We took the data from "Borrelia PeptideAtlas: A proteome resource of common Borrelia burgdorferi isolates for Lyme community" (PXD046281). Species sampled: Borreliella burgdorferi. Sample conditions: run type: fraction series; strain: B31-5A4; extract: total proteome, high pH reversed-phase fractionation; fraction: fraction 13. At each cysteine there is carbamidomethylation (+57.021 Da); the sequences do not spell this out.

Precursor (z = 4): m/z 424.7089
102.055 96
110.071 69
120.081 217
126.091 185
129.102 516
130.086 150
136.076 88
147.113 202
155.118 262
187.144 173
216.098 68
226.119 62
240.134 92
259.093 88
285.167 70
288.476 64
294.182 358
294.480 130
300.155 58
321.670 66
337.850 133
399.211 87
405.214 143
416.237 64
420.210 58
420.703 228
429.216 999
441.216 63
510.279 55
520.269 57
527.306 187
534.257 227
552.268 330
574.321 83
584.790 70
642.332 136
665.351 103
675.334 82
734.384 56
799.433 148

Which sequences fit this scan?
#1 (ac)-RQNKNNM(ox)SLEEFK	near certain

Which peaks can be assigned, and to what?
  147.113 y1
  294.182 y2
  552.268 y4
  665.351 y5
  441.216 b3
  129.102 y1-H2O
  130.086 y1-NH3
  405.214 y3-H2O
  534.257 y4-H2O
  420.210 p-H2O^4
  102.055 imm E
  120.081 imm F

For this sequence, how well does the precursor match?
Calculation gives m/z 424.7084, hence an error of +1.1 ppm.

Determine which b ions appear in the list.
b3.